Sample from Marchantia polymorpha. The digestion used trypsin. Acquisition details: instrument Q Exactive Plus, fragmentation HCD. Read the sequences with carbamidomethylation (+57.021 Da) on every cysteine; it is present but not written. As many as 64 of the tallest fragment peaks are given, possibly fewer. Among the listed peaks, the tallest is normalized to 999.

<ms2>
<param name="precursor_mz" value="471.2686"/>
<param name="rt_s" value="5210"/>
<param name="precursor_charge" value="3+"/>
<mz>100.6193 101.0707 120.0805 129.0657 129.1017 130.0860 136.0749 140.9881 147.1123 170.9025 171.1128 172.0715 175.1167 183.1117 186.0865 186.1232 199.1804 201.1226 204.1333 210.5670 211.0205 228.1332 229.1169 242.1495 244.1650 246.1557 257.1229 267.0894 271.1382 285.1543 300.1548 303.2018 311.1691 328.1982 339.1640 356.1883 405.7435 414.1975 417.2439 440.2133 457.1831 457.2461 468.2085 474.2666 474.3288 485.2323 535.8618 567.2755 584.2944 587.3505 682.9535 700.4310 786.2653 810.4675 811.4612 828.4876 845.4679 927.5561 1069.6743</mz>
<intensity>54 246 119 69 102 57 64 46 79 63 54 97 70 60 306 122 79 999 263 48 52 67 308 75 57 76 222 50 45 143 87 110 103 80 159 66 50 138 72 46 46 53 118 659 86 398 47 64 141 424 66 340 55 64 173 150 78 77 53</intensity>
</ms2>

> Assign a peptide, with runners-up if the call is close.
DLANAVQLIGNVGK
How sure: 99%
Close rivals: none

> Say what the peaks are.
101.07 [immonium Q]; 129.10 [y_1-H2O]; 130.09 [y_1-NH3]; 147.11 [y_1]; 171.11 [internal AV]; 172.07 [internal GN]; 186.09 [internal AN]; 186.12 [y_2-H2O]; 201.12 [a_2]; 204.13 [y_2]; 228.13 [internal VQ]; 229.12 [b_2]; 242.15 [internal QL]; 257.12 [internal ANA]; 271.14 [internal GNV]; 285.15 [internal NAV]; 300.15 [b_3]; 303.20 [y_3]; 356.19 [internal ANAV]; 414.20 [b_4]; 417.24 [y_4]; 457.25 [y_5-NH3]; 468.21 [b_5-NH3]; 474.27 [y_5]; 485.23 [b_5]; 567.28 [b_6-NH3]; 584.29 [b_6]; 587.35 [y_6]; 700.43 [y_7]; 811.46 [y_8-NH3]; 828.49 [y_8]; 927.56 [y_9]

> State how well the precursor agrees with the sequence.
From the calculated m/z, 471.2683, an error of +0.6 ppm follows.

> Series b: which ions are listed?
b2, b3, b4, b5 and b6.